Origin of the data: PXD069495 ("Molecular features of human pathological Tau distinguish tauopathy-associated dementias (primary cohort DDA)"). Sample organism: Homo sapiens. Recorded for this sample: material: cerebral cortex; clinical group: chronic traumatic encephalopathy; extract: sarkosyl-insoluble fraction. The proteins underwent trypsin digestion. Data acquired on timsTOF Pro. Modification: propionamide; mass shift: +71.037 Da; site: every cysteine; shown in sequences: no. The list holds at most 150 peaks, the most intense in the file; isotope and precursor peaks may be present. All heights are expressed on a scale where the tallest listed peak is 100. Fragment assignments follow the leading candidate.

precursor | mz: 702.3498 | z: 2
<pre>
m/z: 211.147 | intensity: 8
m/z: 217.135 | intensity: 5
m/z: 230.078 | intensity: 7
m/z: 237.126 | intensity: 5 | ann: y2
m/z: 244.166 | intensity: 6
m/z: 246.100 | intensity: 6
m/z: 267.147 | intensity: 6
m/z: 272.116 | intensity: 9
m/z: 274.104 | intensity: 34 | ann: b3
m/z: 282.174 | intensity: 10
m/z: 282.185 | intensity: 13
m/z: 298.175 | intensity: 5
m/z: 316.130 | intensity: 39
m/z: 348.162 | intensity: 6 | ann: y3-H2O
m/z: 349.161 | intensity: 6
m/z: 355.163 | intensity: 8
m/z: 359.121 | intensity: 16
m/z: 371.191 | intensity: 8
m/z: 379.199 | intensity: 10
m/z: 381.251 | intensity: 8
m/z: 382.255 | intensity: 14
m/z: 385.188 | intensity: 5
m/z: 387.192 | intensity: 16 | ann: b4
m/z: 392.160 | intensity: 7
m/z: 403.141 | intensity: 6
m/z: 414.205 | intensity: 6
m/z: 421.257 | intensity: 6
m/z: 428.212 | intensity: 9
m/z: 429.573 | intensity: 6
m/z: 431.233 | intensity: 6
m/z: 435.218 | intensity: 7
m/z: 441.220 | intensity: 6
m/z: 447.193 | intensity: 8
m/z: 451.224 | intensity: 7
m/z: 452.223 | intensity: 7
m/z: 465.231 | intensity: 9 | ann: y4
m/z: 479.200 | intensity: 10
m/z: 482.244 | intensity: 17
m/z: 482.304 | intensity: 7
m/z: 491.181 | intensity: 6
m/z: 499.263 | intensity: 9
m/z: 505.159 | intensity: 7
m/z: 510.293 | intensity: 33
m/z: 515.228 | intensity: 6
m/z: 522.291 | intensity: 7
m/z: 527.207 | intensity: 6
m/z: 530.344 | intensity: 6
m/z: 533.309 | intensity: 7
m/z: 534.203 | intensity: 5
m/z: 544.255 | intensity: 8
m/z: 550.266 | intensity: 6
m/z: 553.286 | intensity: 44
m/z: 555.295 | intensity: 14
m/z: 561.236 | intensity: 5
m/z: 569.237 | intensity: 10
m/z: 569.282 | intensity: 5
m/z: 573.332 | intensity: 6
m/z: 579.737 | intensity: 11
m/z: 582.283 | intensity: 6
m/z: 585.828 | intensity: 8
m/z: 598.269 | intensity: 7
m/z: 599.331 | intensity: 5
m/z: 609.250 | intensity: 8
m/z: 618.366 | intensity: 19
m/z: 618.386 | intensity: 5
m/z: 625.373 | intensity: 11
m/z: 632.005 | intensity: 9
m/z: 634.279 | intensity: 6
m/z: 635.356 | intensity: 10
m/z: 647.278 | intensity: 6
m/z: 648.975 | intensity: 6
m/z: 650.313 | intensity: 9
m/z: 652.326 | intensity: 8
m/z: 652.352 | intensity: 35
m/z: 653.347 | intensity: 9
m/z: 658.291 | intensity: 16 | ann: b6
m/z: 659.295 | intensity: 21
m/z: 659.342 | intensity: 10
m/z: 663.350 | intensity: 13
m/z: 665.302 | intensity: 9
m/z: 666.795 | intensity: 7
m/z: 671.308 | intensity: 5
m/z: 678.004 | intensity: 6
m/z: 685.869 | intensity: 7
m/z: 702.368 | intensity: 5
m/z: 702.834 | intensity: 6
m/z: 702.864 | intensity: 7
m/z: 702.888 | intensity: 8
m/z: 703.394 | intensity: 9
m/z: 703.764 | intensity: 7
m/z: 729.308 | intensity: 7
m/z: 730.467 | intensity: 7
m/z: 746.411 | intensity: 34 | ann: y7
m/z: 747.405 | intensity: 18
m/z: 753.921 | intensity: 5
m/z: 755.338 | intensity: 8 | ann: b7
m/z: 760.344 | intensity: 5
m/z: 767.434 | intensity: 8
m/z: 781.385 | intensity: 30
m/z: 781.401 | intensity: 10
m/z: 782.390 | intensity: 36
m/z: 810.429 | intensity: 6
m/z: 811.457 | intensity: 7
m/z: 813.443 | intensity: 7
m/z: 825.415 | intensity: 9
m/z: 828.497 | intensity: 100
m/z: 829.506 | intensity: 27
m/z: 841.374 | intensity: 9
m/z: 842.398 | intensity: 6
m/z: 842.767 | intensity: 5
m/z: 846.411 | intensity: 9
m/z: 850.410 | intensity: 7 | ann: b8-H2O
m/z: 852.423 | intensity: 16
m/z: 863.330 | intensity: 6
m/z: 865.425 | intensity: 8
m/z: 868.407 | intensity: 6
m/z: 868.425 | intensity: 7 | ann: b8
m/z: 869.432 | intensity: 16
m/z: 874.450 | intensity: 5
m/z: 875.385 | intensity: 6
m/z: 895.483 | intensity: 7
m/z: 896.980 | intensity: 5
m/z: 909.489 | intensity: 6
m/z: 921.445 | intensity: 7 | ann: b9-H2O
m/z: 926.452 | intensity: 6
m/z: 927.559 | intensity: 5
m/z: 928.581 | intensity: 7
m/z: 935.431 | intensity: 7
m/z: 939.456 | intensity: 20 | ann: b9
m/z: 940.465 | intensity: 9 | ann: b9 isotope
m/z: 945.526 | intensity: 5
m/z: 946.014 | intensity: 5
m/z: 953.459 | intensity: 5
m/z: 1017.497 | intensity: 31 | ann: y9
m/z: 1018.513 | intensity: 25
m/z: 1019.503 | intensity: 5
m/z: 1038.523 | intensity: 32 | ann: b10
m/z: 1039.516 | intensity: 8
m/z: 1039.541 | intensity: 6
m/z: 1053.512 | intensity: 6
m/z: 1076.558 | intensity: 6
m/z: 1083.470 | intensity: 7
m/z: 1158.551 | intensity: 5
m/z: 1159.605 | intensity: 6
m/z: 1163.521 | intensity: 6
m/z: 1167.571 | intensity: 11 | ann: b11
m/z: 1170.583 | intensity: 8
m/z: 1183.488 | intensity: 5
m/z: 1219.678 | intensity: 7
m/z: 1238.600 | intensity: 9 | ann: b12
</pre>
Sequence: SGEIPCPLAVEAF, 99%
Formula: C63H98N14O20S
Calculated mass: 1402.6803 Da
Precursor error: +3.4 ppm
Matched intensity: 16%
Backbone bonds with an ion: 9 of 12
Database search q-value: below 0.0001
Precursor neutral mass: 1402.685 Da
Termini: one end was not made by the enzyme
Residues whose order the peaks leave open: S1-E3, P5-C6